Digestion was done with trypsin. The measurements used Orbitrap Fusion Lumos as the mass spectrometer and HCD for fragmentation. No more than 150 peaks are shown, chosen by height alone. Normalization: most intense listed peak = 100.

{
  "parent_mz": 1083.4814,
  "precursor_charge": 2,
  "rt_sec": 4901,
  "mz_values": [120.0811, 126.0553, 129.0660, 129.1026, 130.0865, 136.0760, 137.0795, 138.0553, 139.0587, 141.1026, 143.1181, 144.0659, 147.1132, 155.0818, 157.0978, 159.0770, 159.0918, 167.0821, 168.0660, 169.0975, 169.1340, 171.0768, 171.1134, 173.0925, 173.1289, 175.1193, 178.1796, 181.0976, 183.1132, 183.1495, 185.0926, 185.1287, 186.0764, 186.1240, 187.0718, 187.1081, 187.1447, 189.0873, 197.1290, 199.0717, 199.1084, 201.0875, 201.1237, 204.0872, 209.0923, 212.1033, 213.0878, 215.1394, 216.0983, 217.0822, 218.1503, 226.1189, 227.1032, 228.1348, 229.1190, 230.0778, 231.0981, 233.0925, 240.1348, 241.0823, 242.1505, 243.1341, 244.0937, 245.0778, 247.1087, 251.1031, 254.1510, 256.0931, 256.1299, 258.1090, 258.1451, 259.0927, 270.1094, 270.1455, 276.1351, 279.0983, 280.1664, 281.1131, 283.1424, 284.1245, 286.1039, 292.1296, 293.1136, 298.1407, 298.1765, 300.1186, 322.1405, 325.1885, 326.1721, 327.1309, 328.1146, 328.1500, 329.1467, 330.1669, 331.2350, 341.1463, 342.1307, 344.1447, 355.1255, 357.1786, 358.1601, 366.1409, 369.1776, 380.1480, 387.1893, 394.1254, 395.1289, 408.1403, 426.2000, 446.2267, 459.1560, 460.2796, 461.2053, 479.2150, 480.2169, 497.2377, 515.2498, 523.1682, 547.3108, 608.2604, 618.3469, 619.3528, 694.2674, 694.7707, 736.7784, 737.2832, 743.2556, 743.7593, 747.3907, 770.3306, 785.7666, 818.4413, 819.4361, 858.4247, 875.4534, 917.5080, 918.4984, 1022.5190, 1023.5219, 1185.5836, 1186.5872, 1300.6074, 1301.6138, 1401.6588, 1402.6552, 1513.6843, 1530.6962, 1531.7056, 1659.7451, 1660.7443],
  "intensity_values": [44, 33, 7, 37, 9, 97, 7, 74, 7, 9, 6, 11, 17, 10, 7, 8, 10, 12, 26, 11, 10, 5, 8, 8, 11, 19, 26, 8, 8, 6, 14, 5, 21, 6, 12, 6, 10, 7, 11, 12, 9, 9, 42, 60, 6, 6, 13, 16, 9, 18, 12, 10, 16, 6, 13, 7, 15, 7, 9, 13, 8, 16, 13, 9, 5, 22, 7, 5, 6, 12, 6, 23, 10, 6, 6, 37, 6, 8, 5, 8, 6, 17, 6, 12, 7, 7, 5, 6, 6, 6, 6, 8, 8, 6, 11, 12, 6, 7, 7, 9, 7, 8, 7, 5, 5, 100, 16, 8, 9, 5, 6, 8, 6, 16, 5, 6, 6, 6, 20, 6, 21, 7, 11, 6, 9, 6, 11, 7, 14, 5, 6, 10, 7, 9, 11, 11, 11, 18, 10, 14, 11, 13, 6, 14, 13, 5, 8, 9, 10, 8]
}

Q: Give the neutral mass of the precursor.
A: It comes to 2164.948 Da, via (m/z − 1.00728) × 2.

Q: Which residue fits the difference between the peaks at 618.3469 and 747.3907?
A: The step is 129.0438; glutamine (Q) with deamidation has residue mass 129.0426 and matches it.

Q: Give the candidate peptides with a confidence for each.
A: YDDIEETN[Deamidated]YFQQ[Deamidated]ASELAK
P(correct): 99%
Close rivals: none

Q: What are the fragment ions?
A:
  120.0811 F immonium
  129.1026 y1-H2O
  130.0865 y1-NH3
  136.0760 Y immonium
  137.0795 Y immonium iso1
  147.1132 y1
  201.1237 y2-NH3
  218.1503 y2
  251.1031 a2
  279.0983 b2
  329.1467 internal QQ[Deamidated]A
  330.1669 internal SEL
  331.2350 y3
  344.1447 internal DDI
  358.1601 internal DIE
  380.1480 internal TN[Deamidated]Y
  394.1254 b3
  395.1289 b3 iso1
  460.2796 y4
  547.3108 y5
  618.3469 y6
  619.3528 y6 iso1
  747.3907 y7
  858.4247 y8-NH3
  875.4534 y8
  1022.5190 y9
  1023.5219 y9 iso1
  1185.5836 y10
  1186.5872 y10 iso1
  1300.6074 y11
  1301.6138 y11 iso1
  1401.6588 y12
  1402.6552 y12 iso1
  1513.6843 y13-NH3
  1530.6962 y13
  1531.7056 y13 iso1
  1659.7451 y14
  1660.7443 y14 iso1